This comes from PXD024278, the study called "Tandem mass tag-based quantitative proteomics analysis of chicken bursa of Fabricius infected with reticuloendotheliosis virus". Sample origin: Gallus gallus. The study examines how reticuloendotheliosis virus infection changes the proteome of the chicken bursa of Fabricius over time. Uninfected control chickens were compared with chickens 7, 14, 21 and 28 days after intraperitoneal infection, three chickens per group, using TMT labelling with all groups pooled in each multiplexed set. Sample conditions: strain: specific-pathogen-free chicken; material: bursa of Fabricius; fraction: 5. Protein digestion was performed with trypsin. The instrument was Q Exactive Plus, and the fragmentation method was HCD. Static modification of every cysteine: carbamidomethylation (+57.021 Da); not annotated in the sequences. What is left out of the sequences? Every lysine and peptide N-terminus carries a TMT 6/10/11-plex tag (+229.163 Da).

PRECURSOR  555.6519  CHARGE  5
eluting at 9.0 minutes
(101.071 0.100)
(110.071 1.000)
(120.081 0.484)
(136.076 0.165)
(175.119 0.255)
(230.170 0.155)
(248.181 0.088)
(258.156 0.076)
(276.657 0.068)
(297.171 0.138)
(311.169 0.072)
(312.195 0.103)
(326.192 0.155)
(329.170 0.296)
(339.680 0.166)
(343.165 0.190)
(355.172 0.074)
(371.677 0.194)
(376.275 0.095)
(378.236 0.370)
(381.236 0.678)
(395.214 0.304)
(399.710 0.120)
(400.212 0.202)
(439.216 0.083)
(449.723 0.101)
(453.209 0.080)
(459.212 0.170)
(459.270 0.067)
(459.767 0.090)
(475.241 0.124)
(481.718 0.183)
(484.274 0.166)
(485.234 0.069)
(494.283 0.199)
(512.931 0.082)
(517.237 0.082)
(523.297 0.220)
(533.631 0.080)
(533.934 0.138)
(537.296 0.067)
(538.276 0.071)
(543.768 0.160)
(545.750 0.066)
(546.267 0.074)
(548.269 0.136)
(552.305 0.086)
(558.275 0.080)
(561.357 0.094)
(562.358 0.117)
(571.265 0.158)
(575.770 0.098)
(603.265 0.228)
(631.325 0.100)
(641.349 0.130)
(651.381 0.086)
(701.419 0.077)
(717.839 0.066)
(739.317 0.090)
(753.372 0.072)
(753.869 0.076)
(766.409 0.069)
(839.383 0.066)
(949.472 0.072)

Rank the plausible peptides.
GM(ox)GGHGYGAGDAGSGFHGGGHFVHM(ox)R [99%]

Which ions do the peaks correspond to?
175.119 y1, 459.212 y3, 558.275 y4, 575.770 y10^2, 548.269 b4, 343.165 b5^2, 371.677 b6^2, 453.209 b7^2, 481.718 b8^2, 517.237 b9^2, 545.750 b10^2, 603.265 b11^2, 739.317 b15^2, 258.156 y2-64, 395.214 y3-64, 494.283 y4-64, 641.349 y5-64, 949.472 y9-64, 543.768 y10-64^2, 484.274 b4-64, 110.071 Imm-H, 120.081 Imm-F, 136.076 Imm-Y, 230.170 cleaved tag